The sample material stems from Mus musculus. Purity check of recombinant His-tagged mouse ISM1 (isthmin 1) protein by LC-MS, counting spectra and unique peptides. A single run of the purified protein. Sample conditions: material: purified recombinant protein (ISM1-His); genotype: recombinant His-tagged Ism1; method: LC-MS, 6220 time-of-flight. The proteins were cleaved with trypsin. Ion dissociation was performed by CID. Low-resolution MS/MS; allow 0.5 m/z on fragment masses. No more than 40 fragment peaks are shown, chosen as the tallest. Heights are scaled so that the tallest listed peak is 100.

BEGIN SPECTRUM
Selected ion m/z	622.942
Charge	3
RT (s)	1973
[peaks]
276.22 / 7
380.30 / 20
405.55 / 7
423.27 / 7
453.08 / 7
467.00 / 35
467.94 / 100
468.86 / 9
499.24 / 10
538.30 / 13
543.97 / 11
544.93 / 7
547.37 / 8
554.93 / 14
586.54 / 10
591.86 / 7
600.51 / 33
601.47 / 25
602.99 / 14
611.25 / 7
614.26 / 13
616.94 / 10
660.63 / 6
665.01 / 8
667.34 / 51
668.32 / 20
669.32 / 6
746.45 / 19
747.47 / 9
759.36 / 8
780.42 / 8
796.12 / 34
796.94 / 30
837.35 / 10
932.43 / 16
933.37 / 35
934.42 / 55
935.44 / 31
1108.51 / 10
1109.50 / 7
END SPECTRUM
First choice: TC[+71.0371]DRPN[+0.9840]C[+71.0371]PGIEDTFR - 85%
Protein: Isthmin-1 (Ism1, A2ATD1); Species: Mus musculus; Precursor neutral mass: 1865.804 Da
Peak labels:
276.22	b2
380.30	b6^2+
423.27	y3
467.00	b7^2+
467.94	y8^2+
538.30	y4
547.37	b4
554.93	y9^2+
591.86	b10-18^2+
600.51	b10^2+
616.94	prec-18^3+
660.63	y11^2+
667.34	y5
668.32	y5 isotope
759.36	b6
780.42	y6
796.12	y13^2+
837.35	y7
933.37	b7
934.42	y8
935.44	y8 isotope
1108.51	y9
1109.50	y9 isotope